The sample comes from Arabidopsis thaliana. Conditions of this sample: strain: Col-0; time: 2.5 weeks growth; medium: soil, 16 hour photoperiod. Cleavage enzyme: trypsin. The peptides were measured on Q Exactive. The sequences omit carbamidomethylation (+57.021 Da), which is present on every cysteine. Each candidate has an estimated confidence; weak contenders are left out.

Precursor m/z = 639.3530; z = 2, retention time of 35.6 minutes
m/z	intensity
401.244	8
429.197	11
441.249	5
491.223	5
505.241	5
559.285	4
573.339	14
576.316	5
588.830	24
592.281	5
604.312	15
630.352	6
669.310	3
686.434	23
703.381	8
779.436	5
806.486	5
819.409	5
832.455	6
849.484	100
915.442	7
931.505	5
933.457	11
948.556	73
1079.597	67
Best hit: TPMVYLNNVVK, 0.99
Modified residues: none; Chemical formula: C58H96N14O16S; Mass error: +5.1 ppm; Explained intensity: 77%; Bonds covered: 8 of 10; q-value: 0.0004; Source protein: Cysteine synthase, chloroplastic/chromoplastic (OASB, P47999); Location: 86-96; Species: Arabidopsis thaliana; Measured neutral mass: 1276.691 Da; Residues whose order the peaks leave open: V9-K11
Annotated peaks:
441.249 → int(LNNV)
505.241 → int(YLNN)
573.339 → y5
588.830 → y10++
592.281 → b5
630.352 → p-H2O++
819.409 → b7
832.455 → y7-NH3
849.484 → y7
915.442 → b8-H2O
933.457 → b8
948.556 → y8
1079.597 → y9